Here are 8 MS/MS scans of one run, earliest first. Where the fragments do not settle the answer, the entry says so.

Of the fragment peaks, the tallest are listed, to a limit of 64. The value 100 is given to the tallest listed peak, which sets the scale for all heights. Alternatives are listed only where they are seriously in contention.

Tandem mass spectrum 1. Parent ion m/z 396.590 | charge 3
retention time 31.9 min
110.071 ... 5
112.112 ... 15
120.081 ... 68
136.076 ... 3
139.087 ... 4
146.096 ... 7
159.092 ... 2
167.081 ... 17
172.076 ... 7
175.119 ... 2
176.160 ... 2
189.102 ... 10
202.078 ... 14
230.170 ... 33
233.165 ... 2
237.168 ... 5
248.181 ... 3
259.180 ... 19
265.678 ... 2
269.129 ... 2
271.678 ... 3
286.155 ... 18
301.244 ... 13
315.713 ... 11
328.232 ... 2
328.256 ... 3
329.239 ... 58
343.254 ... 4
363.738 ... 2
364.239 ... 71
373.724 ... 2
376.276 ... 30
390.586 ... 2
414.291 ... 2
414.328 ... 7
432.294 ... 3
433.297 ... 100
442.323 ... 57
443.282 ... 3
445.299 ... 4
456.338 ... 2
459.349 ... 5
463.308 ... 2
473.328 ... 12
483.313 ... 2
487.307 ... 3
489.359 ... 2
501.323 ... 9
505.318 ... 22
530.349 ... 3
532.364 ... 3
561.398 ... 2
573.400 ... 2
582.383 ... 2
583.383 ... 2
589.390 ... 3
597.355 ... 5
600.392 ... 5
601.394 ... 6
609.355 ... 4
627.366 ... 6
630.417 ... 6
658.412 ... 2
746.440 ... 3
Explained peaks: y1 376.276 | y2 433.297 | y3 530.349 | y3²⁺ 265.678 | y5 746.440 | y5²⁺ 373.724 | b1 329.239 | b2 442.323 | b3 589.390 | b4 658.412 | a1 301.244 | a2 414.328 | a3 561.398 | a4 630.417 | precursor-H2O³⁺ 390.586 | int. S(-18.01)P-CO 139.087 | int. S(-18.01)P 167.081 | immonium F 120.081 | intact tag 230.170
Interpretation: (+229.16)-VLFS(-18.01)PGK(+229.16) - fairly high, 90%
Explained intensity: 56%

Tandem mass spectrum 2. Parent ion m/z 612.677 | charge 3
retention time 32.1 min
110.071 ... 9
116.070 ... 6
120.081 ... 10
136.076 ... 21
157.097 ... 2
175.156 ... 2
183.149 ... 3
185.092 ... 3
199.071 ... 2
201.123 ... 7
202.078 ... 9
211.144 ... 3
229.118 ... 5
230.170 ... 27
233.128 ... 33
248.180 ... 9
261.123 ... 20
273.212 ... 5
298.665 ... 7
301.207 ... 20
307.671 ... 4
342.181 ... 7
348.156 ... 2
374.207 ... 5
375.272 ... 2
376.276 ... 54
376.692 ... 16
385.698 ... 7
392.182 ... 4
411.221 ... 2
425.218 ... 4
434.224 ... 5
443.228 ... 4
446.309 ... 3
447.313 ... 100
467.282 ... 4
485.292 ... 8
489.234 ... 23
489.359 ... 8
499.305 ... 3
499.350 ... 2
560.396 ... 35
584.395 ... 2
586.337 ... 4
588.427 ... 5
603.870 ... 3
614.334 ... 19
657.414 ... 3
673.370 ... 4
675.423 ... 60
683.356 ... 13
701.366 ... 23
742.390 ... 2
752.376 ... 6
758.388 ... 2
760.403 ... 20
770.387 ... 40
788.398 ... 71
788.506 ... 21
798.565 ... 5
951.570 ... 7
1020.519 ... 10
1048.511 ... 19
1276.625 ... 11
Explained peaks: y1 376.276 | y2 447.313 | y3 560.396 | y4 675.423 | y5 788.506 | y6 951.570 | b1 301.207 | b3 485.292 | b4 614.334 | b5 701.366 | b6 788.398 | b8 1048.511 | b10 1276.625 | y4-H2O 657.414 | b3-H2O 467.282 | b5-H2O 683.356 | b6-H2O 770.387 | a1 273.212 | a4 586.337 | a5 673.370 | a6 760.403 | a8 1020.519 | int. PS-CO 157.097 | int. PS 185.092 | int. LD-CO 201.123 | int. LD 229.118 | int. PY-CO 233.128 | int. PY 261.123 | int. SPY 348.156 | int. PYL 374.207 | int. YLD 392.182 | int. PYLD 489.234 | immonium Y 136.076 | intact tag 230.170
Interpretation: (+229.16)-APSESSPYLDIAK(+229.16) - high, 99%
Explained intensity: 82%
Specificity: one end was not made by the enzyme

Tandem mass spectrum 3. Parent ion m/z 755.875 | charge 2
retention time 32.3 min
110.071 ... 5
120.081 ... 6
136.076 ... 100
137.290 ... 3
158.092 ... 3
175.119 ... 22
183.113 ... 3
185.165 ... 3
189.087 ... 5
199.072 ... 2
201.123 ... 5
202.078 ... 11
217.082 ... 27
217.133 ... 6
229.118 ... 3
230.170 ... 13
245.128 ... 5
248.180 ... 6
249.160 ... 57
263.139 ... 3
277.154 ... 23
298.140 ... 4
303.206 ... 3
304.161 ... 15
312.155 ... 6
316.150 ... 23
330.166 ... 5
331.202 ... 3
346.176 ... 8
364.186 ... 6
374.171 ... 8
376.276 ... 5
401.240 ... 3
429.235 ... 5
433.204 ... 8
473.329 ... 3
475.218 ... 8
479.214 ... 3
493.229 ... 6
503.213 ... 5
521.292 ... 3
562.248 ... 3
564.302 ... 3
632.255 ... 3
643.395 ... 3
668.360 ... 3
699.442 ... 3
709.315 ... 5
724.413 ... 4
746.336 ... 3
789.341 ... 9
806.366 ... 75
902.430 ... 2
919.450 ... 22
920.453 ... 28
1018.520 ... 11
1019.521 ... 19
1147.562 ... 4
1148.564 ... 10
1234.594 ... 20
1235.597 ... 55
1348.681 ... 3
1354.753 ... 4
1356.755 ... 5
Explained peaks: y1 175.119 | y2 304.161 | y3 433.204 | y4 562.248 | y5 709.315 | y6 806.366 | y7 919.450 | y8 1018.520 | y9 1147.562 | y10 1234.594 | b2 277.154 | b3 364.186 | b4 493.229 | y1-NH3 158.092 | y6-NH3 789.341 | y7-NH3 902.430 | b3-H2O 346.176 | b4-H2O 475.218 | a2 249.160 | int. LS-H2O 183.113 | int. SE-CO 189.087 | int. SE-H2O 199.072 | int. LS 201.123 | int. SE 217.082 | int. PF-CO 217.133 | int. EV 229.118 | int. PF 245.128 | int. SEV-H2O 298.140 | int. LSE-H2O 312.155 | int. SEV 316.150 | int. LSE 330.166 | int. PFE 374.171 | int. LSEV 429.235 | int. PFEE 503.213 | int. PFEEE 632.255 | immonium F 120.081 | immonium Y 136.076
Interpretation: YLSEVIPFEEER - high, 99%
Explained intensity: 72%

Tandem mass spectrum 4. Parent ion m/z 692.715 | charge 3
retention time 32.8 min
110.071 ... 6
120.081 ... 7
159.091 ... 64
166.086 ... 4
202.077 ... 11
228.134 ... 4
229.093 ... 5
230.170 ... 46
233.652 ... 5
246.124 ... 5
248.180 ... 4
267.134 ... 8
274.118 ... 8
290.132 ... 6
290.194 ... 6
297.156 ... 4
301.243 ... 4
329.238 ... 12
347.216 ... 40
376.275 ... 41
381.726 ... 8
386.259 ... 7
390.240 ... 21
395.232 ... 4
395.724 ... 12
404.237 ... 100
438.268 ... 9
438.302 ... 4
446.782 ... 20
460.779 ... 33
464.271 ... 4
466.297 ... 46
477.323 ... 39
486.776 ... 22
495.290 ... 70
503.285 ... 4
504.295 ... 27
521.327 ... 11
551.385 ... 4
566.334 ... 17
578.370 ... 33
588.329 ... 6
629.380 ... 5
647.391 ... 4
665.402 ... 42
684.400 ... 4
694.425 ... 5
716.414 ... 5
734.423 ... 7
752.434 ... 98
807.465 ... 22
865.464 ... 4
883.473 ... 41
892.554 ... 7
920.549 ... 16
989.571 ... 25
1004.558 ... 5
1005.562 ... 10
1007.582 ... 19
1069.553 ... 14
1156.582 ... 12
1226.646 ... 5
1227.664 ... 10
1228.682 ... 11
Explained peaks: y1 376.275 | y2 477.323 | y3 578.370 | y4 665.402 | y5 752.434 | y6 883.473 | y8 1156.582 | b1 329.238 | b2 466.297 | b2²⁺ 233.652 | b3²⁺ 290.194 | b4²⁺ 347.216 | b5 807.465 | b5²⁺ 404.237 | b6 920.549 | b6²⁺ 460.779 | y4-H2O 647.391 | y5-H2O 734.423 | y6-H2O 865.464 | b5-H2O²⁺ 395.232 | b5-NH3²⁺ 395.724 | b8-H2O²⁺ 588.329 | a1 301.243 | a2 438.302 | a3 551.385 | a6 892.554 | int. IN 228.134 | int. NN 229.093 | int. AW(+15.99)-CO 246.124 | int. AW(+15.99) 274.118 | int. STT 290.132 | immonium H 110.071 | immonium W 159.091 | intact tag 230.170
Interpretation: (+229.16)-VHINNLAW(+15.99)MSSTTK(+229.16) - fairly high, 95%
Explained intensity: 68%
Specificity: one end was not made by the enzyme

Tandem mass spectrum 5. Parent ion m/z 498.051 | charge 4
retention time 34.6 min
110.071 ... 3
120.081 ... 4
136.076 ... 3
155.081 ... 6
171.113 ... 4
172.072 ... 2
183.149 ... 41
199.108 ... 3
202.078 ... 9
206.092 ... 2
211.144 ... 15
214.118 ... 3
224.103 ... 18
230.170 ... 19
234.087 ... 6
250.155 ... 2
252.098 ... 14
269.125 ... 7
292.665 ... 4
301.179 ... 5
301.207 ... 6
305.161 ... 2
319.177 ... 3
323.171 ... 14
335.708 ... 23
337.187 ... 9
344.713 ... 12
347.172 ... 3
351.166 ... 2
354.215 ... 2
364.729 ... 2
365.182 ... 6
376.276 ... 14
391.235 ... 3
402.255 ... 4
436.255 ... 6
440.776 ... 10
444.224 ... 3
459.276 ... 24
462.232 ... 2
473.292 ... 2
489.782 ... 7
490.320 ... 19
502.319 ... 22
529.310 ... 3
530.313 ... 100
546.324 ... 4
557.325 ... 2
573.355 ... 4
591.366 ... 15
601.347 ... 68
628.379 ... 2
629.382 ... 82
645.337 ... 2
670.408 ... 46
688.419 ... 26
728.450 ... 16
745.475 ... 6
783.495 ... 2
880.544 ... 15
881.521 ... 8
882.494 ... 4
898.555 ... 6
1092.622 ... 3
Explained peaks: none made
Interpretation: no confident match

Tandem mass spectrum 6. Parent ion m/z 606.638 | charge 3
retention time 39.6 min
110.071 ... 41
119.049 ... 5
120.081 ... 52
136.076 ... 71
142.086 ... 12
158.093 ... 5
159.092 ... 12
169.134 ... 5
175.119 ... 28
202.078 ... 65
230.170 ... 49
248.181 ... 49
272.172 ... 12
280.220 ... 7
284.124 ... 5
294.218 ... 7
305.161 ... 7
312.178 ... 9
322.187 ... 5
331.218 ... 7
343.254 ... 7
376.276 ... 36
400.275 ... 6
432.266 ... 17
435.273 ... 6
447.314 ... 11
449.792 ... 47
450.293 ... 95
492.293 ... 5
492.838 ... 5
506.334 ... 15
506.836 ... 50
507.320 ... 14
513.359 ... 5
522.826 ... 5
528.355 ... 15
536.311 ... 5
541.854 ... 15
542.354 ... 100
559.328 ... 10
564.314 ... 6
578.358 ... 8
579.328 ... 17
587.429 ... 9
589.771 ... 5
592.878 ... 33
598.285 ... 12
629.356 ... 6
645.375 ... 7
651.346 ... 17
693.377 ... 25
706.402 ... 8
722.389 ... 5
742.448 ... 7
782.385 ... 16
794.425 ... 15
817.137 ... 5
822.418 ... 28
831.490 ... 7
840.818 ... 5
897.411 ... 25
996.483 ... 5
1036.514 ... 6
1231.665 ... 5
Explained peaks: y1 175.119 | y2 322.187 | y3 435.273 | y4 564.314 | y5 651.346 | y6 782.385 | y7 897.411 | y8 996.483 | b1 331.218 | b2 432.266 | b3 579.328 | b4 693.377 | b5 822.418 | b7 1036.514 | y1-NH3 158.093 | y2-NH3 305.161 | a5 794.425 | immonium F 120.081 | intact tag 230.170
Interpretation: (+229.16)-TTFNEVDMSEIFR - high, 99%
Explained intensity: 28%
Specificity: one end was not made by the enzyme

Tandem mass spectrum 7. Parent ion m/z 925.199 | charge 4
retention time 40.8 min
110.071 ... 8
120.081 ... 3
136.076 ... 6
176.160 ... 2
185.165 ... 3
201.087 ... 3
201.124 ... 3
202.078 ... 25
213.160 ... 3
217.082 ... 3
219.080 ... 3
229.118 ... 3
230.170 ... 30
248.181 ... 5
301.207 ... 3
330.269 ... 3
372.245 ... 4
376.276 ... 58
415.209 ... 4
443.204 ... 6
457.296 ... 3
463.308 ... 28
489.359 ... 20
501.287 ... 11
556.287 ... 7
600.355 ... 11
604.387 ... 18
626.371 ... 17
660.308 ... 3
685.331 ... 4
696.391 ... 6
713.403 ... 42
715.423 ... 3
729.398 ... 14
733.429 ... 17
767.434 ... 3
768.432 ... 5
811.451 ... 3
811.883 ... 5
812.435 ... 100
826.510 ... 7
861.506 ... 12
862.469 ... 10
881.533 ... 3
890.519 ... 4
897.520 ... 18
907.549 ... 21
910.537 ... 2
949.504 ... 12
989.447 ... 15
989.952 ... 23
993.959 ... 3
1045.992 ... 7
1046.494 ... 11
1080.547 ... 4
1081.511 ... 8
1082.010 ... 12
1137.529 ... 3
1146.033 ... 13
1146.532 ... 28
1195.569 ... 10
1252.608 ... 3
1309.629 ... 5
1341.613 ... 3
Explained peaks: y1 376.276 | y2 489.359 | y3 604.387 | y4 733.429 | y5 862.469 | y6 949.504 | y7 1080.547 | y8 1195.569 | b4 443.204 | b5 556.287 | b6 685.331 | b11 1341.613 | b14²⁺ 811.883 | b17²⁺ 989.447 | b18²⁺ 1045.992 | b19²⁺ 1081.511 | b20²⁺ 1146.033 | b23²⁺ 1309.629 | y4-H2O 715.423 | b20-NH3²⁺ 1137.529 | a4 415.209 | immonium H 110.071 | immonium Y 136.076 | intact tag 230.170 | b17²⁺+i 989.952 | b18²⁺+i 1046.494 | b19²⁺+i 1082.010 | b20²⁺+i 1146.532
Interpretation: AYAHLEQENERPPSPEELAEVLDMSEEDIK(+229.16) - high, 99%
Explained intensity: 47%

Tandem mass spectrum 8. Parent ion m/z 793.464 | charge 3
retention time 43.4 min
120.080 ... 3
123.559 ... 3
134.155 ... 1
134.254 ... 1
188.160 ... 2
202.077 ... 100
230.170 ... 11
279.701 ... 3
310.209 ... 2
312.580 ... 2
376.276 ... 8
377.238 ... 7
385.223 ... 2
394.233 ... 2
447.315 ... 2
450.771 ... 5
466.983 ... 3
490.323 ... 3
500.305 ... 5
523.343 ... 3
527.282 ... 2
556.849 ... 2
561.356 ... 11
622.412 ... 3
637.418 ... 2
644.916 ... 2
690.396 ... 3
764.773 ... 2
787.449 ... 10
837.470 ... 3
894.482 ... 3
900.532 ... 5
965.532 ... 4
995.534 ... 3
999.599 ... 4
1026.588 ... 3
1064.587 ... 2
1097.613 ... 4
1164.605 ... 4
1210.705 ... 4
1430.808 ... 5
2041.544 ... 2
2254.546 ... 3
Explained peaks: y1 376.276 | y2 447.315 | y4 561.356 | y5 690.396 | y6 837.470 | y7 894.482 | y8 995.534 | b5 787.449 | b6 900.532 | b7 999.599 | immonium F 120.080 | intact tag 230.170
Interpretation: (+229.16)-QSLTQIVITGITGFEGGAK(+229.16) - high, 99%
Explained intensity: 26%

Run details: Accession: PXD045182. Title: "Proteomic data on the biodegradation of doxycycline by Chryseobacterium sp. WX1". Sample organism: Chryseobacterium sp. P567. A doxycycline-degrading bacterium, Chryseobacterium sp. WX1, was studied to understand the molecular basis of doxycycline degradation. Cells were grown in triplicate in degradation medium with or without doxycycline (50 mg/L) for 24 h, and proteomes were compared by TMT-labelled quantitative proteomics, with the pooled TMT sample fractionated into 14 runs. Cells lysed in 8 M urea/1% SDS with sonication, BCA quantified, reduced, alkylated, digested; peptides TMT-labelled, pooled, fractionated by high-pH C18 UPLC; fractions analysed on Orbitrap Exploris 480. The sample: strain: WX1; material: cells; time: 24 h; medium: doxycycline degradation medium. The proteins were cleaved with trypsin. Instrument: Orbitrap Exploris 480, HCD.